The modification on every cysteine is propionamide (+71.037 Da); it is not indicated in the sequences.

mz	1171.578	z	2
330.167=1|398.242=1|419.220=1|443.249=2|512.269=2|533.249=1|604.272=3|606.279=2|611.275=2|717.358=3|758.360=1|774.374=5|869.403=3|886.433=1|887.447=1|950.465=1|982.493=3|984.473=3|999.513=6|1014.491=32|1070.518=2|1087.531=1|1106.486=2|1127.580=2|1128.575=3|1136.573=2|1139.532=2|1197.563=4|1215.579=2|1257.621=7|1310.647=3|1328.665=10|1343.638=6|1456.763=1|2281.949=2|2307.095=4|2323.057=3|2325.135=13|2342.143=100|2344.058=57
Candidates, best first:
1. TLDLSNNQLSEIPAELADCPK 99%
Modified residues: only the fixed ones
Bond coverage: 10 of 20
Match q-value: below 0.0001
Protein match: Leucine-rich repeat-containing protein 47 (LRRC47, Q8N1G4)
Location: 206-226
Taxon: Homo sapiens
Measured neutral mass: 2341.141 Da
Identified fragments:
330.167  b3
443.249  b4
512.269  b5-H2O
533.249  y4
604.272  y5
717.358  y6
758.360  b7
869.403  b8-NH3
886.433  b8
950.465  y17^2
982.493  b9-NH3
999.513  b9
1014.491  y9
1127.580  y10
1197.563  b11-H2O
1215.579  b11
1310.647  b12-H2O
1328.665  b12
1343.638  y12
1456.763  y13
2342.143  precursor

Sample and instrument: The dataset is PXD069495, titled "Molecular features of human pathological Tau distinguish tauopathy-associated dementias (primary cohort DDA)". The specimen is from Homo sapiens. Sample details: material: cerebral cortex; clinical group: chronic traumatic encephalopathy; extract: sarkosyl-insoluble fraction. The protease used was trypsin. MS instrument: timsTOF Pro.